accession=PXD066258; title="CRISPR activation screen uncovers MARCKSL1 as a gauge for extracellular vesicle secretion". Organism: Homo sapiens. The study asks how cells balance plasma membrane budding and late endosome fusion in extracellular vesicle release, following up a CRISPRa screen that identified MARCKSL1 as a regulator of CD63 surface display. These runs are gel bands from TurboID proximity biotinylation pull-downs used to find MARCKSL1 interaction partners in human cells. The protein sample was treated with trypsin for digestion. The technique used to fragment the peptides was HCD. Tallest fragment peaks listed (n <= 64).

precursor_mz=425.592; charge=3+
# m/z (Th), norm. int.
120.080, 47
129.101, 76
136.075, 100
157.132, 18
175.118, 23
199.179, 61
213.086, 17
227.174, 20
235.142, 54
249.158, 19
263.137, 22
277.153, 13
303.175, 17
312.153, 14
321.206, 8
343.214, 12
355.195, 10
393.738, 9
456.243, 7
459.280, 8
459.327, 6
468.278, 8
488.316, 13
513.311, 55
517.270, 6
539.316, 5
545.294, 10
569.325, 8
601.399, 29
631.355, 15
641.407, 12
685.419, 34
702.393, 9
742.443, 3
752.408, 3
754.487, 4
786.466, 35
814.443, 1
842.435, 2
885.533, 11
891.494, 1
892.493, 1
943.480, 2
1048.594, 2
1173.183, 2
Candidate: LIYVTPEKIAK
Probability: 99%
Mods: none | Molecular formula: C61H103N13O16 | Monoisotopic mass: 1273.7646 Da | Precursor neutral mass: 1273.754 Da
Explained peaks: y4 = 459.33; y6 = 685.42; y6^2 = 343.21; y7 = 786.47; y7^2 = 393.74; y8 = 885.53; y9 = 1048.59; b2 = 227.17; y1-H2O = 129.10; a2 = 199.18; internal PEK = 355.20; internal TPEK = 456.24; internal PEKI = 468.28; internal PEKIA = 539.32; imm. Y = 136.08